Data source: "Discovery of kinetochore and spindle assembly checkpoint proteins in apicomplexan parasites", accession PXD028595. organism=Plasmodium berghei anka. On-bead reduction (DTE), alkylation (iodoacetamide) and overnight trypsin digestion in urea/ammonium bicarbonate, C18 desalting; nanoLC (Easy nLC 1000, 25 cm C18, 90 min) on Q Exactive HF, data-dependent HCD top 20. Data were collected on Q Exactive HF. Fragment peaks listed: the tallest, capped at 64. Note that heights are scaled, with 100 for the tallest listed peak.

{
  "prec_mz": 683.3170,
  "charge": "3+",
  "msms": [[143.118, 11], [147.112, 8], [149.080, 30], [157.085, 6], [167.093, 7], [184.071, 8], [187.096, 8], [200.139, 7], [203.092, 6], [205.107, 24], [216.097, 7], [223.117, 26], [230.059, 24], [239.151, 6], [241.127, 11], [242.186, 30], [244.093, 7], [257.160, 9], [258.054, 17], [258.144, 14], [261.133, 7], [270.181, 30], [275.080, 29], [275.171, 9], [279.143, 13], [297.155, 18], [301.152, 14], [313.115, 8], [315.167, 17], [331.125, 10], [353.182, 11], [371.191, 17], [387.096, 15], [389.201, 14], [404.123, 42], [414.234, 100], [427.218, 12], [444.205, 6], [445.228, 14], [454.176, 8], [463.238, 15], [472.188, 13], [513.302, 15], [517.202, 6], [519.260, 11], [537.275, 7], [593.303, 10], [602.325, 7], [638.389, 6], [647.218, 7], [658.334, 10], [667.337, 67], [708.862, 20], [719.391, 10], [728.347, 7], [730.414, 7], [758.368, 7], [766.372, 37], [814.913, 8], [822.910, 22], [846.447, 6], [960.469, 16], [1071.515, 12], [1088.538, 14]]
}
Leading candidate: C(cam)NEIN(deam)TNIQDDKNNVQK, 0.95; or C(cam)NEINTN(deam)IQDDKNNVQK, 0.05
Formula: C81H134N26O34S | Intensity explained: 32% | Backbone bonds with an ion: 11 of 16 | Order not fixed by the main ion series: C1-N2, N7-I8, N13-V15
Marked peaks (top candidate): 147.11 (y1), 257.16 (y2-18), 258.05 (b2-17), 258.14 (y2-17), 275.08 (b2), 275.17 (y2), 313.12 (N(deam)TN-18 internal), 331.13 (N(deam)TN internal), 387.10 (b3-17), 404.12 (b3), 444.21 (IN(deam)TN internal), 517.20 (b4), 602.33 (y5), 658.33 (y11^2), 708.86 (y12^2), 730.41 (y6), 766.37 (y13^2), 822.91 (y14^2), 960.47 (y8), 1071.52 (y9-17), 1088.54 (y9)